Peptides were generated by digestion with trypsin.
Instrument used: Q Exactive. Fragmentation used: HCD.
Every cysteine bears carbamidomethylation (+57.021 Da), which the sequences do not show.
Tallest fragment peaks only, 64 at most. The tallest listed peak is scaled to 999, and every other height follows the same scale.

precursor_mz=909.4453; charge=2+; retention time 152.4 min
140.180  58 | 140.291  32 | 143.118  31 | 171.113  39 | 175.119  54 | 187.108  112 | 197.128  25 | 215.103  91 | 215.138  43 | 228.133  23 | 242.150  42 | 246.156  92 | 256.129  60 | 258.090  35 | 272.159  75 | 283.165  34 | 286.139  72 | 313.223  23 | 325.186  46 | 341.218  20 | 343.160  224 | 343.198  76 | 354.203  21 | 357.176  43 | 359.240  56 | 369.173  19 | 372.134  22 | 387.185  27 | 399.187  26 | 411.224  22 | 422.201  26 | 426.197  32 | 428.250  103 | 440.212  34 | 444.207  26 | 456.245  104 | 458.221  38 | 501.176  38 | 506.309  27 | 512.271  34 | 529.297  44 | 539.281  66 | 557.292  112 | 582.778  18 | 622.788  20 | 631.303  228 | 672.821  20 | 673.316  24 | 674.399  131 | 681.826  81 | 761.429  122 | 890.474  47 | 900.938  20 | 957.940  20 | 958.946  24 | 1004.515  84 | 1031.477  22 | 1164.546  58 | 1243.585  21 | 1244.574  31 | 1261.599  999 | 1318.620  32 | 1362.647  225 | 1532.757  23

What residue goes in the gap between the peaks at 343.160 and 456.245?
Here the gap is 113.085, a match for leucine or isoleucine (L/I) with its residue mass of 113.084.

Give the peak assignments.
175.119: y1 | 246.156: y2 | 359.240: y3 | 506.309: y4 | 674.399: y6 | 761.429: y7 | 890.474: y8 | 1004.515: y9 | 1164.546: y10 | 582.778: y10 2+ | 1261.599: y11 | 631.303: y11 2+ | 1362.647: y12 | 681.826: y12 2+ | 1532.757: y14 | 215.103: b2 | 286.139: b3 | 343.160: b4 | 456.245: b5 | 557.292: b6 | 1243.585: y11-H2O | 1244.574: y11-NH3 | 622.788: y11-NH3 2+ | 672.821: y12-H2O 2+ | 673.316: y12-NH3 2+ | 539.281: b6-H2O | 187.108: a2 | 428.250: a5 | 529.297: a6 | 900.938: precursor-NH3 2+ | 143.118: internal-VA-CO | 171.113: internal-VA | 197.128: internal-LT-H2O | 215.138: internal-LT | 228.133: internal-VAG | 242.150: internal-AGL | 256.129: internal-SPA | 258.090: internal-PC | 272.159: internal-GLT | 341.218: internal-VAGL | 343.198: internal-AGLT | 372.134: internal-PCN | 501.176: internal-PCNE

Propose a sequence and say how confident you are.
DVAGLTPCNESPAFIAR (prob. 0.99)